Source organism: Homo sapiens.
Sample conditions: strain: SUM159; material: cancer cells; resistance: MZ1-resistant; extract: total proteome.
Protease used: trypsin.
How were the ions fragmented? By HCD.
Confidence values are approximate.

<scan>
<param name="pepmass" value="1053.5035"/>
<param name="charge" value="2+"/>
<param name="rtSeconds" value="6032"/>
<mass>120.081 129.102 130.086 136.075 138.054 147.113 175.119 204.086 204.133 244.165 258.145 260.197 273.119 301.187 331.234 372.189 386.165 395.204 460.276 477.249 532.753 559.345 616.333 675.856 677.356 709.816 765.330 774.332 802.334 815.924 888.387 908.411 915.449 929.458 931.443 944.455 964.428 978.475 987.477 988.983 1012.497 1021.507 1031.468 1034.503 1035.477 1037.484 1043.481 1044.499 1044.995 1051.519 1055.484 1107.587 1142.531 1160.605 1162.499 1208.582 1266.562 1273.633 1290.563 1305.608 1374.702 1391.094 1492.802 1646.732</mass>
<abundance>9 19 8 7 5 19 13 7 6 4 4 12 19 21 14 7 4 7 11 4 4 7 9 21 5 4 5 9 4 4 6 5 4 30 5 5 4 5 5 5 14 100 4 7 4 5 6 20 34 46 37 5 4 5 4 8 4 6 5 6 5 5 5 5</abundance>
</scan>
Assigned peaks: y1 at 147.113, y2 at 260.197, y3 at 331.234, y4 at 460.276, y5 at 559.345, y17²⁺ at 988.983, b10 at 1162.499, b11 at 1290.563, b12²⁺ at 709.816, b13²⁺ at 774.332, b14 at 1646.732, b15²⁺ at 888.387, y1-H2O at 129.102, y1-NH3 at 130.086, b13-H2O²⁺ at 765.330, precursor-CH4SO²⁺ at 1021.507, precursor-H2O²⁺ at 1044.499, precursor-NH3²⁺ at 1044.995, QQE internal at 386.165
Ranking:
1) EM(+15.99)AEERAESLQQEVEALK: 99%
Mods: oxidation on M2; Calculated mass: 2104.9947 Da; Mass error: -1.1 ppm; Share of listed intensity explained: 42%; Backbone bonds with an ion: 9 of 17; From protein: Dynactin subunit 1 (DCTN1, Q14203); Organism: Homo sapiens; Neutral mass: 2104.992 Da; Order not shown by the fragments: M2-L10